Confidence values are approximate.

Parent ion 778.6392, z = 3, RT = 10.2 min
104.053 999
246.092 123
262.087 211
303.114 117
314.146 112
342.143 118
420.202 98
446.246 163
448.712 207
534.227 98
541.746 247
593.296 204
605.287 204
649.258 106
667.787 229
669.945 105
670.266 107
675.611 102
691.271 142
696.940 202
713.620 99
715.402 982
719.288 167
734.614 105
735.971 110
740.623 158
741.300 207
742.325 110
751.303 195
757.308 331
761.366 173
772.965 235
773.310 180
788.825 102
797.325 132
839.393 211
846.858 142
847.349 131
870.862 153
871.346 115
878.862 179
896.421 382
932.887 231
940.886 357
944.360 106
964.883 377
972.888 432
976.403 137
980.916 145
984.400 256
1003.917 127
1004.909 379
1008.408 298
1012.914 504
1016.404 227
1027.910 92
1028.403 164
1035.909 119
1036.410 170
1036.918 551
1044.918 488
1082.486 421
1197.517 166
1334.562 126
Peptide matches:
- GGMGSGM[+15.9949]MQM[+15.9949]HDGEGPHRGQNM, 0.40
- GGMGSGMM[+15.9949]QM[+15.9949]HDGEGPHRGQNM, 0.35
- GGMGSGM[+15.9949]M[+15.9949]QMHDGEGPHRGQNM, 0.10
- GGM[+15.9949]GSGMMQM[+15.9949]HDGEGPHRGQNM, 0.05
Source protein: Zinc resistance-associated protein homolog (DVU_3384, Q725P0); Location: 152-173
Peak labels for the first candidate: 104.053 imm. M, 246.092 b3, 303.114 b4, 420.202 y7^2+, 448.712 y8^2+, 541.746 y10^2+, 605.287 y5, 667.787 y12^2+, 696.940 y19^3+, 740.623 y20^3+, 741.300 y13^2+, 757.308 p-CH4SO^3+, 772.965 p-NH3^3+, 839.393 y7, 870.862 y15^2+, 896.421 y8, 940.886 y17-CH4SO^2+, 972.888 y17^2+, 984.400 y18-CH4SO^2+, 1012.914 y19-CH4SO^2+, 1016.404 y18^2+, 1035.909 b20^2+, 1036.410 y19-NH3^2+, 1044.918 y19^2+, 1082.486 y10, 1197.517 y11, 1334.562 y12

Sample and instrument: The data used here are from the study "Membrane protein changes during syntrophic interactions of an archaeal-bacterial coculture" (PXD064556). The study's record names Nitratidesulfovibrio vulgaris str. Hildenborough and Methanococcus maripaludis S2. Sample conditions: material: whole cells; medium: CCMA medium, anaerobic, 37 °C; time: stationary phase. Digest: trypsin. The instrument in this experiment was Orbitrap Exploris 480; ions were fragmented by HCD.